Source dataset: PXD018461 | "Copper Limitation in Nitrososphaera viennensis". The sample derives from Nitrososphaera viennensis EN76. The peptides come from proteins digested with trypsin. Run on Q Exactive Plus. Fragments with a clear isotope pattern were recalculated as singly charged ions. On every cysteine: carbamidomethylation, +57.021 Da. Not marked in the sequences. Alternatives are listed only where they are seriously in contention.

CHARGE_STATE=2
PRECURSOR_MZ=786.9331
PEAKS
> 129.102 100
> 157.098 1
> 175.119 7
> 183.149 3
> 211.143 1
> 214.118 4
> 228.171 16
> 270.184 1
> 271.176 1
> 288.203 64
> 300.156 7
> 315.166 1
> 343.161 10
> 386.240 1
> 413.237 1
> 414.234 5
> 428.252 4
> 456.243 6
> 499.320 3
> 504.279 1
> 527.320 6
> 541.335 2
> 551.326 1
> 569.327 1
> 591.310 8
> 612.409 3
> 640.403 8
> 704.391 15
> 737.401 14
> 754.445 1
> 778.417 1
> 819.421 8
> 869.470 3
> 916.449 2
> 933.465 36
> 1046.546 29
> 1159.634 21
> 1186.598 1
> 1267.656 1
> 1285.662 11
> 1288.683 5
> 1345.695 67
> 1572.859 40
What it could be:
1. VKGELINDLSTDLR (confidence 99%)
Modifications: none
Monoisotopic mass: 1571.8519 Da
Explained intensity: 78%
From protein: Putative FeS assembly ATPase SufC (sufC, A0A060HL39)
Peak annotations:
1345.695 → y12
288.203 → y2
1572.859 → precursor
933.465 → y8
1046.546 → y9
1159.634 → y10
228.171 → b2
704.391 → y6
737.401 → y13++
1285.662 → b12
343.161 → internal IND
640.403 → b6
819.421 → y7
591.310 → y5
175.119 → y1
300.156 → internal GEL
456.243 → internal LIND
527.320 → b5
414.234 → b4
1288.683 → y11
428.252 → internal KGEL
499.320 → a5
869.470 → b8
612.409 → a6
754.445 → b7
211.143 → b2-NH3
504.279 → y4
413.237 → internal GELI
315.166 → internal KGE
271.176 → y2-NH3
1267.656 → b12-H2O
386.240 → a4
778.417 → precursor-NH3++